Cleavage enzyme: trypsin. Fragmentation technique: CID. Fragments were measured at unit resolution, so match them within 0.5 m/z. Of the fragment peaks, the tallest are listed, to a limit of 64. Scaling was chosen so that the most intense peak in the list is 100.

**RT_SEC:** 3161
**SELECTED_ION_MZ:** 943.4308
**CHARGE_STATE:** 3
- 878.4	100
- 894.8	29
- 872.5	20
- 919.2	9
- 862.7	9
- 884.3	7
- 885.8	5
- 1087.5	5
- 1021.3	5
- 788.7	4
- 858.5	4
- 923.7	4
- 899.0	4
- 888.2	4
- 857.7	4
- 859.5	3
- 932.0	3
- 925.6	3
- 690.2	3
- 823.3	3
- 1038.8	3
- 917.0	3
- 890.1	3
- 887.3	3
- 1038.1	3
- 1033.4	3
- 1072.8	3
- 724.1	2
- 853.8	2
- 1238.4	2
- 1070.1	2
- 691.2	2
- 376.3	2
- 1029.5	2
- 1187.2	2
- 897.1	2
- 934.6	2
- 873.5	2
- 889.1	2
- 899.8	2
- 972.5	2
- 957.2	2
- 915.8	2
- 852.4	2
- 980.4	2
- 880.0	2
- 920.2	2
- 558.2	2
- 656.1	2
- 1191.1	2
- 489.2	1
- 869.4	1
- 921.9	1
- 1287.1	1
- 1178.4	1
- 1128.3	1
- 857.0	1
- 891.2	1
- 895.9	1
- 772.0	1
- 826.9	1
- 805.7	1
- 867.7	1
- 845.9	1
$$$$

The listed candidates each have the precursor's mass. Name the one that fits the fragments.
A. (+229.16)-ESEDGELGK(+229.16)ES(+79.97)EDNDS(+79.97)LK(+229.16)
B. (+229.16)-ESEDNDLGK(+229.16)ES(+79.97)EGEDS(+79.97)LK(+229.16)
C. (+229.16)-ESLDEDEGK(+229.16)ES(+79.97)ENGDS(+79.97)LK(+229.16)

Answer: B, (+229.16)-ESEDNDLGK(+229.16)ES(+79.97)EGEDS(+79.97)LK(+229.16). How many b and y ions does each candidate match? 9 for A, 11 for B and 7 for C.

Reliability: 98%
Fragment ions: 376.3 y1, 690.2 b4, 724.1 b9++, 788.7 b10++, 862.7 b11-H2O++, 887.3 b12-H3PO4++, 890.1 y11-H2O++, 899.0 y11++, 919.2 b6, 920.2 b6 13C, 1038.1 b15-H3PO4++, 1070.1 y14++